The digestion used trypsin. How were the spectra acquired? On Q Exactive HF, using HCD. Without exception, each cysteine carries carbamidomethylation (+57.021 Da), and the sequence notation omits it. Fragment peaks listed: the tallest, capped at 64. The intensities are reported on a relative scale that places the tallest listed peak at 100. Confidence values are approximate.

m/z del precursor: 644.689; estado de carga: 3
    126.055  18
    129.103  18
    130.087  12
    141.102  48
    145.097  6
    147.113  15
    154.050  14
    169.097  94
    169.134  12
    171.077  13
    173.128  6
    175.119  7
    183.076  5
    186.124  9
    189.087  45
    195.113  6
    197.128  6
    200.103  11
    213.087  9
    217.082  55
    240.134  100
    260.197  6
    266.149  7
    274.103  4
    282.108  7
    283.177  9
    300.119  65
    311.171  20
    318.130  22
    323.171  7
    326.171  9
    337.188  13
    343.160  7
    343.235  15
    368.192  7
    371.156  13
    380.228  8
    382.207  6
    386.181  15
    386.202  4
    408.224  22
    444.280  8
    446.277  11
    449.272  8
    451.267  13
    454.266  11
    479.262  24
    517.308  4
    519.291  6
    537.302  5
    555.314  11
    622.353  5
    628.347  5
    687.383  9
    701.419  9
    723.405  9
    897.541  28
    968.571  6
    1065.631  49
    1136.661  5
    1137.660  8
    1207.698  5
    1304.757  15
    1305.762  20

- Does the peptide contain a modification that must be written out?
  The answer is no.

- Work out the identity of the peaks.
  147.113 (y1), 343.235 (y3), 444.280 (y4), 701.419 (y6), 897.541 (y8), 449.272 (y8++), 968.571 (y9), 1065.631 (y10), 1136.661 (y11), 1207.698 (y12), 1304.757 (y13), 217.082 (b2), 318.130 (b3), 129.103 (y1-H2O), 130.087 (y1-NH3), 300.119 (b3-H2O), 371.156 (b4-H2O), 189.087 (a2), 240.134 (APA internal), 266.149 (PAP internal), 311.171 (APAA internal), 326.171 (PVE internal), 337.188 (PAAP internal), 408.224 (PAAPA internal), 454.266 (PVEK internal), 479.262 (PAAPAA internal), 555.314 (PVEKT internal), 622.353 (PAPVEK internal), 1305.762 (y13 isotope)

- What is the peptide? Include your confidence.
    SETAPAAPAAPAPVEKTPVK (confident)

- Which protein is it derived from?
  Histone H1.3 (H1-3, P43277), residues 2 to 21.